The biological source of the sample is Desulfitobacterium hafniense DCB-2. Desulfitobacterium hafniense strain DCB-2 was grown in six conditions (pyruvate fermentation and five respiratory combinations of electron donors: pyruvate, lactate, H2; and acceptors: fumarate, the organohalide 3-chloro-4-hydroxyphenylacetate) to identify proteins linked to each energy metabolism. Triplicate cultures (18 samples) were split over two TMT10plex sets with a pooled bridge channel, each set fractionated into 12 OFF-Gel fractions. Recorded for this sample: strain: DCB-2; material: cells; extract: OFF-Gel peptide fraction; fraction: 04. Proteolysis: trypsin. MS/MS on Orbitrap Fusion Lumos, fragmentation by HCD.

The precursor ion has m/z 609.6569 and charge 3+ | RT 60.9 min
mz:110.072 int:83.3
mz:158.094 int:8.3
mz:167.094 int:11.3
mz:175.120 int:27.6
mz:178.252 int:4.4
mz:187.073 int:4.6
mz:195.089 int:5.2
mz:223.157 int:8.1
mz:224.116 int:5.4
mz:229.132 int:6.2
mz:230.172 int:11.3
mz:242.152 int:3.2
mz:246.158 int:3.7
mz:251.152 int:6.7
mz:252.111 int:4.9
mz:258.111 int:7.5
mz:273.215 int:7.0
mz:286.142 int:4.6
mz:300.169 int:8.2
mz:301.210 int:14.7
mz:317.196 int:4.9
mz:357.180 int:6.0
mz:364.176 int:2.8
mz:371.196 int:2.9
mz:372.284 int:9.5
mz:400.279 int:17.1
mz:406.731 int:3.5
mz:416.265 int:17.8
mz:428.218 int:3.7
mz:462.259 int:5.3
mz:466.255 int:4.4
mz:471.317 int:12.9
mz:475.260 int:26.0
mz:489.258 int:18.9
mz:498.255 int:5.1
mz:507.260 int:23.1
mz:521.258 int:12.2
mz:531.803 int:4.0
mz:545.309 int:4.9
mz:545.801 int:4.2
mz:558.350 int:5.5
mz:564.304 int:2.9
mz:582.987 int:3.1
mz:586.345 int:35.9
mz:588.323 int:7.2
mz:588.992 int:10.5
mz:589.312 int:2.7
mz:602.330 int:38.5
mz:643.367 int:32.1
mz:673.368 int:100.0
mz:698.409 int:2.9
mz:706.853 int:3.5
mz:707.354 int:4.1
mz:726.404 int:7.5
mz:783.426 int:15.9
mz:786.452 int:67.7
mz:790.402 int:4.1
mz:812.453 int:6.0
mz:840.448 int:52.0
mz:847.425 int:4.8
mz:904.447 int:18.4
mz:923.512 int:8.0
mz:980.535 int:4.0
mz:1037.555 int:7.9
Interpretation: [+229.1629]-AVADGM[+15.9949]GGHLAGEVAAR (0.99)
Modified residues: a TMT 6/10/11-plex tag on the N-terminus and oxidation on M6
Molecular formula: C73[13C]4H128N23[15N]O25S
Share of listed intensity explained: 84%
Species: Desulfitobacterium hafniense
Observed mass: 1825.949 Da
Residues whose order the peaks leave open: none
Assignments:
- imm(H), 110.072
- y1-NH3, 158.094
- int(GH-CO), 167.094
- y1, 175.120
- int(AD), 187.073
- int(GH), 195.089
- int(HL-CO), 223.157
- y2-NH3, 229.132
- cleaved tag, 230.172
- int(LAG), 242.152
- y2, 246.158
- int(HL), 251.152
- int(GGH), 252.111
- int(AGE), 258.111
- a1, 273.215
- int(VAD), 286.142
- y3-NH3, 300.169
- b1, 301.210
- y3, 317.196
- int(AGEV), 357.180
- int(LAGE), 371.196
- a2, 372.284
- b2, 400.279
- y4, 416.265
- y9^2, 462.259
- b3, 471.317
- b9^2, 521.258
- y5, 545.309
- a4, 558.350
- b4, 586.345
- parent-CH4SO^3, 588.323
- y6, 602.330
- b5, 643.367
- y7, 673.368
- b6-CH4SO, 726.404
- b7-CH4SO, 783.426
- y8, 786.452
- b6, 790.402
- b8-CH4SO, 840.448
- b7, 847.425
- b8, 904.447
- y9, 923.512
- y10, 980.535
- y11, 1037.555